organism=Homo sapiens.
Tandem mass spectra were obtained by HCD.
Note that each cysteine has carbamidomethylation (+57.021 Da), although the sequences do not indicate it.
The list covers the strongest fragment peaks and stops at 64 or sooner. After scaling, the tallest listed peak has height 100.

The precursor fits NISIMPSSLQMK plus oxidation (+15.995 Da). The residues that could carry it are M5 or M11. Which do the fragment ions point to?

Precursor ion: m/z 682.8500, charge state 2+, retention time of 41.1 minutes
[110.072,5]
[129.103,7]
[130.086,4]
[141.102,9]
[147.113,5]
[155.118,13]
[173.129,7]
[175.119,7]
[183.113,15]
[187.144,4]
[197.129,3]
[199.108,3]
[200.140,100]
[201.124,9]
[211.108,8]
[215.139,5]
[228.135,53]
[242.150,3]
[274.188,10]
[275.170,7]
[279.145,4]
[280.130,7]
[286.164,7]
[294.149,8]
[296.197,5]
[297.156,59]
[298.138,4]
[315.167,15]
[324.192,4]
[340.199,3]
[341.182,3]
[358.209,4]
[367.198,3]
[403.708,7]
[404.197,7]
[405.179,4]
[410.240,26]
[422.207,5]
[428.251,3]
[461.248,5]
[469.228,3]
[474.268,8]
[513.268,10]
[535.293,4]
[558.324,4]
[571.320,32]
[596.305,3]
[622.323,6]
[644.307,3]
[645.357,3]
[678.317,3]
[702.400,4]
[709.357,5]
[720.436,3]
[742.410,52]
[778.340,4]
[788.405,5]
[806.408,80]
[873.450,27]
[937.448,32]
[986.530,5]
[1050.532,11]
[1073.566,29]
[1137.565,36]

NISIMPSSLQM[+15.9949]K, with M11 as the site. M11 accounts for y2 at 294.149, y7²⁺ at 403.708 and y7 at 806.408, which M5 cannot do.

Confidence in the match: secure
Fragment annotation:
  147.11 y1
  294.15 y2
  422.21 y3
  535.29 y4
  622.32 y5
  709.36 y6
  806.41 y7
  403.71 y7²⁺
  937.45 y8
  469.23 y8²⁺
  1050.53 y9
  1137.57 y10
  228.14 b2
  315.17 b3
  428.25 b4
  129.10 y1-H2O
  130.09 y1-NH3
  358.21 y3-CH4SO
  404.20 y3-H2O
  405.18 y3-NH3
  558.32 y5-CH4SO
  645.36 y6-CH4SO
  742.41 y7-CH4SO
  788.41 y7-H2O
  873.45 y8-CH4SO
  986.53 y9-CH4SO
  1073.57 y10-CH4SO
  211.11 b2-NH3
  297.16 b3-H2O
  298.14 b3-NH3
  410.24 b4-H2O
  200.14 a2
  173.13 internal IS-CO
  183.11 internal IS-H2O
  201.12 internal IS
  242.15 internal LQ
  513.27 internal PSSLQ